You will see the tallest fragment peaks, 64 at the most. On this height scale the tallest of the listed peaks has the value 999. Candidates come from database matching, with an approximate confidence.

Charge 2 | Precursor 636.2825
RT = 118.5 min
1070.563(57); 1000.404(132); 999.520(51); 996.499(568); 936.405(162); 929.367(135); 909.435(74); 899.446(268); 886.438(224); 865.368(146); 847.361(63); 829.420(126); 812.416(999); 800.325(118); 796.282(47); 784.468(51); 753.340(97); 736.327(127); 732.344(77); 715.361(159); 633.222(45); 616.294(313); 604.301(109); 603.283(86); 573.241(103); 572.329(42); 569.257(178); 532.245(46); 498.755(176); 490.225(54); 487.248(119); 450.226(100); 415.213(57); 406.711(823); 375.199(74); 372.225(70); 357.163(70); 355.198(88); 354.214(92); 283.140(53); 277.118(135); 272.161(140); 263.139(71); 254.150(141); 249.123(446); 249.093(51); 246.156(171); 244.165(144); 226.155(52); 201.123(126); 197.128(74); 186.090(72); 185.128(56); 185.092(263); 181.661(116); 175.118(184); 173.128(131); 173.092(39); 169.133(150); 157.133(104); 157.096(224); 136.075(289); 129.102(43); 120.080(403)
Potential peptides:
- ASLAEYM[+15.9949]DAER (90%)
Precursor error: +0.4 ppm
Cleavages seen: 6 of 10
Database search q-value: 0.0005
From protein: Aminopeptidase N (pepN, L7N655)
Position in protein: 219-229
Order not shown by the fragments: A1-L3, Y6-M7, A9-E10
Annotation:
mz,ion
136.075,immonium Y
175.118,y1
936.405,y8-64
865.368,y7-64
244.165,a3
254.150,b3-18
272.161,b3
929.367,y7
1000.404,y8
736.327,y6-64
800.325,y6
375.199,y3
490.225,y4
Further peaks fit a co-eluting peptide: FEPSPVEDQPK (2+), giving b2 277.118, y3 372.225, y4 487.248, y5 616.294, y6 715.361, y7 812.416, y8 899.446, y9 996.499

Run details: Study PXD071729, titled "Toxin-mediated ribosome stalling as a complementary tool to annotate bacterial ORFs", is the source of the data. Sample species: Mycobacterium tuberculosis H37Rv. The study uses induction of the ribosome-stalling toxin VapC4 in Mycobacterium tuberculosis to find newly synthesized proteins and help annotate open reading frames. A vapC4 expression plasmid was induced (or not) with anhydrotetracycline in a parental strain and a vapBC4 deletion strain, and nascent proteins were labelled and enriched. Digest: trypsin. Acquired on Orbitrap Eclipse.